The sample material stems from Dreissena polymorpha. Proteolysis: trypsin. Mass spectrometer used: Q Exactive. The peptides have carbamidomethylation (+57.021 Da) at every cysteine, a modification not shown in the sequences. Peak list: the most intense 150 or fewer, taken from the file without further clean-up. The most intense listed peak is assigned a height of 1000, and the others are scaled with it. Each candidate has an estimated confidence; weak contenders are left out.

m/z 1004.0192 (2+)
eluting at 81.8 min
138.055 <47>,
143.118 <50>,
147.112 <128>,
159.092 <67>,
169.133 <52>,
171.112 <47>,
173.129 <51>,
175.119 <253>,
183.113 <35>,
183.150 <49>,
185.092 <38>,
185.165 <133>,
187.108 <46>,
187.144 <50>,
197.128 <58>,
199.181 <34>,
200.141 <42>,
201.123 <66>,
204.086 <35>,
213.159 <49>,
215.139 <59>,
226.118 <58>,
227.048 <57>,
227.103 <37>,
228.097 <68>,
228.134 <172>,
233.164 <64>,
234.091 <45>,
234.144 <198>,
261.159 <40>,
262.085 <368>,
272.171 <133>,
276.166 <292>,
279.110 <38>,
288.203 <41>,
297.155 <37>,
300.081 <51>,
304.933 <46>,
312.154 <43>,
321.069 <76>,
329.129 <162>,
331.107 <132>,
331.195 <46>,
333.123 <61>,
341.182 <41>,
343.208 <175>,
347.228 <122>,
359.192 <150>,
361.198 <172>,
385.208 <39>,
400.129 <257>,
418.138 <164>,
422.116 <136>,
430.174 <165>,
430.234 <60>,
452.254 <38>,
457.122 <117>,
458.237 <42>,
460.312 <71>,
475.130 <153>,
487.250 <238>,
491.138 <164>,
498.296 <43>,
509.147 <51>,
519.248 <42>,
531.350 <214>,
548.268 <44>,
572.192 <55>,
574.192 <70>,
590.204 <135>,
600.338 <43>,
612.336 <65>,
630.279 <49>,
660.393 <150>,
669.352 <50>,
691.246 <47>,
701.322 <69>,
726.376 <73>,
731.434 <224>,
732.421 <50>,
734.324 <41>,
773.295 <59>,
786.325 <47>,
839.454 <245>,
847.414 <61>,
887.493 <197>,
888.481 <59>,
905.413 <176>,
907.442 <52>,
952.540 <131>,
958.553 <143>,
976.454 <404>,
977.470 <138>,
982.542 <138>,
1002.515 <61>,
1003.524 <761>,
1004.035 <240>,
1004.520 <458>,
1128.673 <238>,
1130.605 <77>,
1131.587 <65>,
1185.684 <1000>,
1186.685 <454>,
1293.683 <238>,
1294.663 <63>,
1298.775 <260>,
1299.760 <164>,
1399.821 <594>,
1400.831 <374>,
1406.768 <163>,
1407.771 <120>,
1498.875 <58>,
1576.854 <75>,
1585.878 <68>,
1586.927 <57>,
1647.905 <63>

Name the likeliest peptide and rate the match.
TCCSVTIGGINIAEALISK [confident, 99%]

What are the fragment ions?
147.11 -> y(1); 228.13 -> IGG internal; 234.09 -> a(2); 234.14 -> y(2); 262.09 -> b(2); 347.23 -> y(3); 385.21 -> IAEA internal; 422.12 -> b(3); 460.31 -> y(4); 491.14 -> b(4)-H2O; 509.15 -> b(4); 531.35 -> y(5); 590.20 -> b(5)-H2O; 660.39 -> y(6); 691.25 -> b(6)-H2O; 731.43 -> y(7); 958.55 -> y(9); 1128.67 -> y(11); 1185.68 -> y(12); 1186.69 -> y(12) isotope; 1298.78 -> y(13); 1399.82 -> y(14); 1400.83 -> y(14) isotope; 1498.88 -> y(15)

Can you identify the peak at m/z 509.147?
For m/z 509.147, the assignment is b(4): the first 4 residues (TCCS), charge 1+.